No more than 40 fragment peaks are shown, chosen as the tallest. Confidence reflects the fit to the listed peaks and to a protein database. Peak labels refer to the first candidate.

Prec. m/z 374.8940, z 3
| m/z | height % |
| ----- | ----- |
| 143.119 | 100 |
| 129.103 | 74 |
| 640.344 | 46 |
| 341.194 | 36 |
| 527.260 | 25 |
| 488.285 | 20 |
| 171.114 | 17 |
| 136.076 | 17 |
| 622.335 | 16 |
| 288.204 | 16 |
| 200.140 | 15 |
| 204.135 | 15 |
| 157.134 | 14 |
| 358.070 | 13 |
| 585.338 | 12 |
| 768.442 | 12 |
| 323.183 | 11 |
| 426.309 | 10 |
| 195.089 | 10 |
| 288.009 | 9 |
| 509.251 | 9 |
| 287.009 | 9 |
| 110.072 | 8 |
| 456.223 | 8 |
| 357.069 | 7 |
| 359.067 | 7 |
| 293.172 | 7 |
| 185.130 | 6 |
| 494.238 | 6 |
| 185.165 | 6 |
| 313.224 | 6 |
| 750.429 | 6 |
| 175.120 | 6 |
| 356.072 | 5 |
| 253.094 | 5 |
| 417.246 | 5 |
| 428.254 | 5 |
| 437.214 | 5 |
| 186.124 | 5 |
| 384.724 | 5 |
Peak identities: y2 +GK 204.135; y3 +H 341.194; y4 +D 456.223; y5 +A 527.260; y6 +L 640.344; y7 +K 768.442; y7^2+ 384.724; b2 +AV 171.114; y1-H2O 129.103; y2-H2O 186.124; y3-H2O 323.183; y5-H2O 509.251; y6-H2O 622.335; y7-H2O 750.429; a2 143.119; int. LA-CO 157.134; int. LA 185.130; int. HG 195.089; int. AK 200.140; int. DH 253.094; int. LAK 313.224; int. LAKL 426.309; int. KLAD 428.254; int. LADH 437.214; imm. H 110.072
Best match: AVLAKLADHGK
Probability: 99%
PTMs: none
Formula: C50H87N15O14
Backbone bonds with an ion: 7 of 10
Protein's organism: Homo sapiens

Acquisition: Sample source (organism): Homo sapiens. For digestion, trypsin was used. Dissociation method: HCD.